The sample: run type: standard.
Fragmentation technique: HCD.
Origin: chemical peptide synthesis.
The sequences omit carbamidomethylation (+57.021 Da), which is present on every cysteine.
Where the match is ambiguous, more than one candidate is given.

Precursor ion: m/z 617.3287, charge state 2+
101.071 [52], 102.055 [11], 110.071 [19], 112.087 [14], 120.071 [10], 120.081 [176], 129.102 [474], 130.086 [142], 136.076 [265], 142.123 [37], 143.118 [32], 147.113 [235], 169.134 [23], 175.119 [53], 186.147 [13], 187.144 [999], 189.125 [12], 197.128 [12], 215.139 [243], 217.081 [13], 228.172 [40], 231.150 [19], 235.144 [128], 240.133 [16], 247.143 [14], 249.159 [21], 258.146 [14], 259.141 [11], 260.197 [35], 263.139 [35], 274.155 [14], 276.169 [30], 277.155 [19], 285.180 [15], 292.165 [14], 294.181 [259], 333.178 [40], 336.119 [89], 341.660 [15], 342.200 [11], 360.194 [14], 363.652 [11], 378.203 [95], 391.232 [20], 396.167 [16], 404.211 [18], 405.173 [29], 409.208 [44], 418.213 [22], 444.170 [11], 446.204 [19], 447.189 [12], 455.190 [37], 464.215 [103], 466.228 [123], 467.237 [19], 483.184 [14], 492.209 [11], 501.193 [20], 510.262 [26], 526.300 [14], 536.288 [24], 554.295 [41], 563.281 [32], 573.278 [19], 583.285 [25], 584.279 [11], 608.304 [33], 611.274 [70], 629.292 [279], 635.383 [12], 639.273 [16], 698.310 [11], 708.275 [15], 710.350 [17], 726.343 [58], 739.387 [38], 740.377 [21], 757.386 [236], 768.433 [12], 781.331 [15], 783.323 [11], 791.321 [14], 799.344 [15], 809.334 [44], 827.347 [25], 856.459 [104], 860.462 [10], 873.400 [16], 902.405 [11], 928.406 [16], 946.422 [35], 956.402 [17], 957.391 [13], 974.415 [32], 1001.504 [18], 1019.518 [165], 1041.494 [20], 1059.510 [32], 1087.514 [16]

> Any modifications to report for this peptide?
Nope.

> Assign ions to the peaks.
147.113 y1 | 294.181 y2 | 409.208 y3 | 466.228 y4 | 629.292 y5 | 757.386 y6 | 856.459 y7 | 1019.518 y8 | 510.262 y8(2+) | 215.139 b2 | 378.203 b3 | 768.433 b6 | 129.102 y1-H2O | 130.086 y1-NH3 | 276.169 y2-H2O | 277.155 y2-NH3 | 1001.504 y8-H2O | 197.128 b2-H2O | 360.194 b3-H2O | 187.144 a2 | 228.172 internal VK | 235.144 internal YV-CO | 263.139 internal YV | 292.165 internal KY | 336.119 internal YGD | 391.232 internal YVK | 464.215 internal KYGD | 483.184 internal YGDF | 554.295 internal YVKY | 120.081 F immonium | 136.076 Y immonium

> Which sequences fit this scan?
TIYVKYGDFK
Posterior probability: 99%

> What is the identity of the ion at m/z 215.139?
m/z 215.139 corresponds to b2, i.e. the first 2 residues (TI), charge 1+.